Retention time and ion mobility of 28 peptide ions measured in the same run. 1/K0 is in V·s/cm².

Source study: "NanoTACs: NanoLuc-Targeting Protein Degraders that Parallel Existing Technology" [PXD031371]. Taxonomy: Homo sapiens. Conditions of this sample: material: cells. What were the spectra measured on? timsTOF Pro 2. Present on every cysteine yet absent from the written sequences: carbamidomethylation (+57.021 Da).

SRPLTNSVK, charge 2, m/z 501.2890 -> 1/K0 0.841, RT 11.6 min
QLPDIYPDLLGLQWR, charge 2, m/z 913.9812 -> 1/K0 1.098, RT 110.8 min
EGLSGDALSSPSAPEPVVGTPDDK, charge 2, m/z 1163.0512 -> 1/K0 1.217, RT 78.1 min
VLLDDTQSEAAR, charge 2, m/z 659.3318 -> 1/K0 0.928, RT 49.1 min
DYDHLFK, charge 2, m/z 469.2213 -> 1/K0 0.799, RT 52.3 min
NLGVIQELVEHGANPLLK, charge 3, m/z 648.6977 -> 1/K0 0.913, RT 102.6 min
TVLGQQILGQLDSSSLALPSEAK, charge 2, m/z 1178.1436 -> 1/K0 1.274, RT 104.4 min
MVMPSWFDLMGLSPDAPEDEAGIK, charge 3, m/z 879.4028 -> 1/K0 0.941, RT 114.8 min
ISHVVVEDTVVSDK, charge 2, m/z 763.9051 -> 1/K0 1.016, RT 51.3 min
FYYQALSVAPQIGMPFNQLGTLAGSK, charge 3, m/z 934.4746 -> 1/K0 1.029, RT 109.9 min
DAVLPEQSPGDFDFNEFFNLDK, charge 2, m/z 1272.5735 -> 1/K0 1.283, RT 112.1 min
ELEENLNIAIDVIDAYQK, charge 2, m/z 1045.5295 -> 1/K0 1.196, RT 108.4 min
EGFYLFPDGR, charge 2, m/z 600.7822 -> 1/K0 0.904, RT 89.6 min
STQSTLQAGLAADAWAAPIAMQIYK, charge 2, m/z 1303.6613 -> 1/K0 1.380, RT 108.1 min
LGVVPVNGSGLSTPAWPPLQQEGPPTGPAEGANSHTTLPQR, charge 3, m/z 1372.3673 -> 1/K0 1.196, RT 96.0 min
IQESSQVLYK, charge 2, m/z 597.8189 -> 1/K0 0.893, RT 45.3 min
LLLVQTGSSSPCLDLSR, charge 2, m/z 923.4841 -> 1/K0 1.117, RT 89.7 min
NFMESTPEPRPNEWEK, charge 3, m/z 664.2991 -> 1/K0 0.827, RT 66.8 min
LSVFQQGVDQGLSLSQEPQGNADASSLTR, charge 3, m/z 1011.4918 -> 1/K0 1.047, RT 94.7 min
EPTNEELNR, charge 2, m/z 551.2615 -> 1/K0 0.845, RT 33.2 min
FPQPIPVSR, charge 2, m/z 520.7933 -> 1/K0 0.803, RT 62.0 min
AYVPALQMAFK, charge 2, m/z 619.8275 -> 1/K0 0.895, RT 88.8 min
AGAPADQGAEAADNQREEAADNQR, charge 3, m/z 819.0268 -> 1/K0 0.917, RT 38.4 min
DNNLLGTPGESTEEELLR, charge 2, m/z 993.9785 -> 1/K0 1.123, RT 91.5 min
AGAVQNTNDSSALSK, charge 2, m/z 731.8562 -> 1/K0 0.960, RT 35.0 min
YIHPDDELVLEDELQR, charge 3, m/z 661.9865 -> 1/K0 0.851, RT 84.9 min
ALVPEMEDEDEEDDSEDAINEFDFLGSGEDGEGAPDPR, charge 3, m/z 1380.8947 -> 1/K0 1.150, RT 108.2 min
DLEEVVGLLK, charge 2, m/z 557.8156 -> 1/K0 0.864, RT 99.7 min